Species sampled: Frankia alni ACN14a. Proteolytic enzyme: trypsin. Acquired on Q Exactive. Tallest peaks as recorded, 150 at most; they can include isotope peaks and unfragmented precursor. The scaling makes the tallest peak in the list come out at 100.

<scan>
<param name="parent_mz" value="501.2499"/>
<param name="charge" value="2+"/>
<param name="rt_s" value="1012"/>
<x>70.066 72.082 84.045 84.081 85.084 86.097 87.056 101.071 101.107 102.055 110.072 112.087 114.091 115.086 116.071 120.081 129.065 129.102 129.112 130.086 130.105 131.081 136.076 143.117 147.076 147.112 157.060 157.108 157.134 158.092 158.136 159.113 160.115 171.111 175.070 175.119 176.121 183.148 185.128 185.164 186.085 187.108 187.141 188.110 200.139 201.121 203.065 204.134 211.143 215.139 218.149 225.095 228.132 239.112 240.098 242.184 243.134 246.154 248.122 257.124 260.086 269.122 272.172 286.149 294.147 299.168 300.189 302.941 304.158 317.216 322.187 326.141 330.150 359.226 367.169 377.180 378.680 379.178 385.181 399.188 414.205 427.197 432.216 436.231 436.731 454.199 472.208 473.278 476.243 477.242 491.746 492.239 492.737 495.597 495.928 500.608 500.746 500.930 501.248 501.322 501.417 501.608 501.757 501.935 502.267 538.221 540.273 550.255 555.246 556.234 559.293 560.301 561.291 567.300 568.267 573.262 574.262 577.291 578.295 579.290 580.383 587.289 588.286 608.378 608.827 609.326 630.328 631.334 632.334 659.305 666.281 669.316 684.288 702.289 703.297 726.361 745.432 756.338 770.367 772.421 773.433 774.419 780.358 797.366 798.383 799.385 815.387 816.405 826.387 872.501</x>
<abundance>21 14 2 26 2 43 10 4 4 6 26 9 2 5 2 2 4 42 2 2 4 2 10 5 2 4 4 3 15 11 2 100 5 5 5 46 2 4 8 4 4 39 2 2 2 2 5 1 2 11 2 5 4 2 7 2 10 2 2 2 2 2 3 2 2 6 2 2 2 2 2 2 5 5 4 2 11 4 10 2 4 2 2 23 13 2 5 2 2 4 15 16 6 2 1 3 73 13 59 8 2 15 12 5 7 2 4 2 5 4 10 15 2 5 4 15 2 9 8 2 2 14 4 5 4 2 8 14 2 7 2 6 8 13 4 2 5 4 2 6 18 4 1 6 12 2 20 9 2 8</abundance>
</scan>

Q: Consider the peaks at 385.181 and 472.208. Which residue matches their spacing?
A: The gap equals 87.027 and corresponds to serine (S), which has a residue mass of 87.032.

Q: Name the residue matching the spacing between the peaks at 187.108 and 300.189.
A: With a residue mass of 113.084, leucine or isoleucine (L/I) matches the gap of 113.081.

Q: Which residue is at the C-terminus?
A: It is glutamine (Q).

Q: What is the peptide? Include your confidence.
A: SVLETSHTQ
Confidence in the match: 99%
Not ruled out: -

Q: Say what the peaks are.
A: [(72.082, "imm(V)"), (84.045, "imm(E-H2O)"), (86.097, "imm(L/I)"), (101.071, "imm(Q)"), (102.055, "imm(E)"), (110.072, "imm(H)"), (129.065, "y1-H2O"), (147.076, "y1"), (159.113, "a2"), (160.115, "a2 M+1"), (187.108, "b2"), (188.110, "b2 M+1"), (248.122, "y2"), (300.189, "b3"), (367.169, "y3-H2O"), (385.181, "y3"), (399.188, "y7-H2O^2"), (454.199, "y4-H2O"), (472.208, "y4"), (492.239, "parent-H2O^2"), (492.737, "parent-H2O^2 M+1"), (501.248, "parent^2"), (555.246, "y5-H2O"), (556.234, "y5-NH3"), (573.262, "y5"), (574.262, "y5 M+1"), (684.288, "y6-H2O"), (702.289, "y6"), (703.297, "y6 M+1"), (797.366, "y7-H2O"), (815.387, "y7")]
Probably co-isolated: ALNAAGGVNGR [z=2] - y1 175.119, b2 185.128, b3 299.168, y5 502.267, y6 559.293, y7 630.328